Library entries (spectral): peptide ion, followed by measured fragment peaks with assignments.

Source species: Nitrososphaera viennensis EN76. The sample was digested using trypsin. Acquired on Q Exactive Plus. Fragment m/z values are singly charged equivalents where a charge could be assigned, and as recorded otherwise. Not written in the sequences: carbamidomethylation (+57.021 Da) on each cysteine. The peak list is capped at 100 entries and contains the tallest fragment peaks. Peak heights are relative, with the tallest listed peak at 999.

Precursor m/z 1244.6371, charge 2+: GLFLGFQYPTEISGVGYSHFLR
'2059.007' '116'
'2058.036' '62'
'2002.031' '13'
'1853.920' '122' <y16>
'1836.903' '21' <y16-NH3>
'1727.879' '40'
'1725.859' '345' <y15>
'1562.798' '999' <y14>
'1545.792' '32'
'1465.736' '48' <y13>
'1364.706' '15' <y12>
'1235.649' '106' <y11>
'1122.570' '178' <y10>
'1035.537' '42' <y9>
'978.525' '11'
'926.471' '49' <b8>
'908.462' '16' <b8-H2O>
'879.445' '103' <y7>
'764.407' '12'
'763.416' '40' <b7>
'735.416' '11' <a7>
'666.322' '12'
'659.363' '51' <y5>
'635.355' '46' <b6>
'607.362' '39' <a6>
'599.318' '10'
'572.329' '18' <y4>
'533.315' '10'
'522.273' '17'
'488.287' '36' <b5>
'460.293' '43' <a5>
'446.241' '22' <int(LGFQ)>
'445.211' '10'
'436.224' '13'
'431.262' '18' <b4>
'420.226' '16'
'403.270' '12' <a4>
'375.202' '14'
'333.156' '41' <int(GFQ)>
'318.181' '178' <b3>
'288.203' '12' <y2>
'276.134' '27' <int(FQ)>
'273.159' '39'
'261.160' '14' <int(LF)>
'233.164' '14' <int(LF-CO)>
'229.155' '32'
'223.085' '13'
'175.119' '42' <y1>
'171.113' '12' <b2>
Conf.: confident

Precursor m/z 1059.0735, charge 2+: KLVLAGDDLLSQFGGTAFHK
'2117.148' '999' <parent>
'1834.967' '29'
'1776.897' '239' <y17>
'1663.823' '305' <y16>
'1615.106' '28'
'1592.770' '568' <y15>
'1536.753' '29'
'1535.705' '36'
'1420.708' '109' <y13>
'1310.646' '27'
'1305.698' '129' <y12>
'1192.601' '107' <y11>
'1168.592' '30'
'1079.523' '355' <y10>
'1050.567' '110' <parent-NH3^2+>
'1038.622' '56' <b10>
'986.513' '40' <y19-NH3^2+>
'938.994' '36'
'925.530' '53' <b9>
'865.431' '34'
'864.440' '74' <y8>
'812.454' '54' <b8>
'718.360' '37'
'717.372' '74' <y7>
'697.421' '91' <b7>
'660.353' '25' <y6>
'650.483' '24'
'525.374' '252' <b5>
'502.278' '31' <y4>
'476.357' '26'
'454.337' '135' <b4>
'431.242' '69' <y3>
'426.345' '53' <a4>
'403.198' '67'
'341.255' '258' <b3>
'323.244' '135' <b3-H2O>
'313.259' '27' <a3>
'312.892' '21'
'294.295' '20'
'284.171' '215' <y2>
'266.160' '80' <y2-H2O>
'232.130' '24'
'224.175' '21' <b2-H2O>
'222.976' '35'
'214.190' '45' <a2>
'197.165' '69'
'183.150' '63'
'155.118' '22'
Conf.: confident

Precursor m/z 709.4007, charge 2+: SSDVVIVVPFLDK
'1348.484' '40'
'1029.630' '327' <y9>
'930.567' '449' <y8>
'830.733' '40'
'817.477' '224' <y7>
'748.610' '37'
'718.409' '310' <y6>
'680.317' '37'
'619.344' '999' <y5>
'610.584' '46'
'601.325' '45' <b6>
'488.234' '270' <b5>
'427.261' '41'
'389.167' '642' <b4>
'375.225' '59' <y3>
'371.156' '56' <b4-H2O>
'368.299' '52'
'368.248' '35'
'361.172' '271' <a4>
'358.212' '53' <int(PFL)>
'355.229' '33'
'312.230' '96' <int(VVI)>
'302.136' '34' <int(SDV)>
'290.098' '834' <b3>
'272.088' '244' <b3-H2O>
'245.128' '80' <int(PF)>
'235.809' '33'
'223.284' '73'
'213.161' '40' <int(VI)>
'187.108' '220'
'185.165' '108' <int(VI-CO)>
'171.076' '62'
'157.061' '35' <b2-H2O>
'143.264' '37'
'129.102' '67' <y1-H2O>
'120.081' '40' <imm. F>
'117.964' '30'
Conf.: confident